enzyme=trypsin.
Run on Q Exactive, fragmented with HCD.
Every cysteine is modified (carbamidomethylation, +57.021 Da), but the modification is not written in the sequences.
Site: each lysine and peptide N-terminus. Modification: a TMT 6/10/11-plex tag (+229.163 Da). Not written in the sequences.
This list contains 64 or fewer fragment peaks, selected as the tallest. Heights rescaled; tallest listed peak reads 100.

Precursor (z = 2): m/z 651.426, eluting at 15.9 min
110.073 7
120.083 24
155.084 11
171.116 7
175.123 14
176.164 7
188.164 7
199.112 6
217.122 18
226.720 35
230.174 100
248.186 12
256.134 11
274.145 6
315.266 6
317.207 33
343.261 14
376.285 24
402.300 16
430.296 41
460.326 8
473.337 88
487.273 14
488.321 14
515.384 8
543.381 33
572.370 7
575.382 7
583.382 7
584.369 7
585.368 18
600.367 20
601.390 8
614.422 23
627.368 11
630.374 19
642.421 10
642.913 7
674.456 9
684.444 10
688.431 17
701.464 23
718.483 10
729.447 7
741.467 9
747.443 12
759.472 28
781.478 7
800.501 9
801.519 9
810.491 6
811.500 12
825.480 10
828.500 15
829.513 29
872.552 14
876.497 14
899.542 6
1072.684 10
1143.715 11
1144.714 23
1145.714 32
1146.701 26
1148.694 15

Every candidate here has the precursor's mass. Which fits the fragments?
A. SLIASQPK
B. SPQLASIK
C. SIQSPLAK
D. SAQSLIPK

A fits best. Matching the b and y ions to the spectrum gives 12 for A, 2 for B, 4 for C and 4 for D.

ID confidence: 99%
Annotated peaks:
230.174 intact tag
473.337 y2
430.296 b2
317.207 b1
543.381 b3
829.513 b6
759.472 y5
376.285 y1
701.464 b5
614.422 b4
688.431 y4
402.300 a2
872.552 y6
811.500 b6-H2O
642.421 prec-H2O++
801.519 a6
741.467 y5-H2O
515.384 a3
601.390 y3
642.913 prec-NH3++
584.369 y3-NH3
583.382 y3-H2O